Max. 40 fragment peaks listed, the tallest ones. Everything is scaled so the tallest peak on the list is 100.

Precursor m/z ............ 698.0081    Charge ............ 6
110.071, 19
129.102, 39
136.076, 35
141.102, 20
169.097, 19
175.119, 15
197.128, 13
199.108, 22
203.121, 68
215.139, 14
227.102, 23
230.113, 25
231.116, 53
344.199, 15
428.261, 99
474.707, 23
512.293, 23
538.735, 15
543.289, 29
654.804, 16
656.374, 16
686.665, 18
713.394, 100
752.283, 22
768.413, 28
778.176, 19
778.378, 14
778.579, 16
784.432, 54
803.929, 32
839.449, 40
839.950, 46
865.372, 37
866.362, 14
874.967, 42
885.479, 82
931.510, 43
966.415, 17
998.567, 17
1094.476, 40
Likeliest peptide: APEPNNHTEYASIETGKVPRPEDTLTYADLDM[Oxidation]VHLSR - 0.60
Neutral mass: 4182.005 Da
Peak annotations: 175.119 is y1 +R | 512.293 is y4 +HLS | 169.097 is b2 +AP | 141.102 is a2 | 110.071 is Imm-H | 136.076 is Imm-Y

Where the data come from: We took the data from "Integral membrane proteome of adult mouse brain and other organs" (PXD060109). Taxon: Mus musculus. The sample: genotype: wild type; material: forebrain; extract: integral membrane fraction (carbonate-extracted); time: adult. Cleavage enzyme: trypsin.